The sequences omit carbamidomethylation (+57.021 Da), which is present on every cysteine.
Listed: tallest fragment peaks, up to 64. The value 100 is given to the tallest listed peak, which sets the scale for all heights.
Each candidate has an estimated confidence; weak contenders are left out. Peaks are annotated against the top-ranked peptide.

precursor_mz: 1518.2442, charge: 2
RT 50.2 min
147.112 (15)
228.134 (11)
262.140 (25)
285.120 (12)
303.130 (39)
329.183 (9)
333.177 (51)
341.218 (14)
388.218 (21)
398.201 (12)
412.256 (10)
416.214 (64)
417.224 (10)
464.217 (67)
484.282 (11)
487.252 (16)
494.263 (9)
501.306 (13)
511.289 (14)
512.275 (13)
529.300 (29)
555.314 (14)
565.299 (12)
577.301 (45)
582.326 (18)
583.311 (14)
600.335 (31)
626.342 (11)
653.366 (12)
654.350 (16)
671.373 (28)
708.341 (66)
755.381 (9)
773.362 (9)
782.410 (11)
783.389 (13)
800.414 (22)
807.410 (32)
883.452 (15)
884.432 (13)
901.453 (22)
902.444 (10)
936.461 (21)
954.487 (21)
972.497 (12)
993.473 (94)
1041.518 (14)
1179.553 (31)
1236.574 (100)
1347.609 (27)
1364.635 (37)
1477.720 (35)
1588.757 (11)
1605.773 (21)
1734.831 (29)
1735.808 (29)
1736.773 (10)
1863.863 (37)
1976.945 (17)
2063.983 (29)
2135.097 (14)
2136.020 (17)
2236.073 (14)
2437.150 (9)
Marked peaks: 147.112: y1+ +K; 262.140: y2+ +D; 333.177: y3+ +A; 464.217: y4+ +M; 577.301: y5+ +L; 708.341: y6+ +M; 807.410: y7+ +V; 936.461: y8+ +E; 993.473: y9+ +G; 1179.553: y10+ +W; 1236.574: y11+ +G; 1364.635: y12+ +Q; 1477.720: y13+ +L; 1605.773: y14+ +Q; 1734.831: y15+ +E; 1863.863: y16+ +E; 1976.945: y17+ +L; 2063.983: y18+ +S; 2236.073: y20+ +TA; 303.130: b3+ +STN; 416.214: b4+ +L; 529.300: b5+ +L; 600.335: b6+ +A; 671.373: b7+ +A; 800.414: b8+ +E; 901.453: b9+ +T; 972.497: b10+ +A; 1347.609: y12-NH3+; 1588.757: y14-NH3+; 285.120: b3-H2O+; 398.201: b4-H2O+; 511.289: b5-H2O+; 512.275: b5-NH3+; 582.326: b6-H2O+; 583.311: b6-NH3+; 653.366: b7-H2O+; 654.350: b7-NH3+; 782.410: b8-H2O+; 783.389: b8-NH3+; 883.452: b9-H2O+; 884.432: b9-NH3+; 954.487: b10-H2O+; 1041.518: b11-H2O+; 388.218: a4+; 501.306: a5+; 228.134: internal NL; 329.183: internal TNL; 341.218: internal NLL; 412.256: internal NLLA
Putative IDs:
1. STNLLAAETASLEEQLQGWGEVMLMADK [almost certain, 99%]
Modifications: none
Formula: C130H211N33O46S2
Calculated monoisotopic mass: 3034.4627 Da
Precursor error: +3.7 ppm
Share of listed intensity explained: 87%
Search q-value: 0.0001
Observed mass: 3034.474 Da

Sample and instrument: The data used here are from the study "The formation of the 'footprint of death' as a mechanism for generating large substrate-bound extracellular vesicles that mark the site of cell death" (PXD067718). Sample: Homo sapiens. The study describes a substrate-bound membranous 'footprint of death' (FOOD) left by retracting apoptotic cells, which vesicularises into large extracellular vesicles. Label-free proteomics compared proteins in FOOD enriched in situ from A431 cells after apoptosis induction with proteins in apoptotic cells. Each sample was separated by gel electrophoresis into 10 bands analysed separately. Recorded for this sample: strain: A431; treatment: BH3-mimetic cocktail (ABT-737 plus S63845); dose: 2.5 µM ABT-737, 0.5 µM S63845. Digested with trypsin. Instrument: Orbitrap Eclipse; fragmentation: HCD.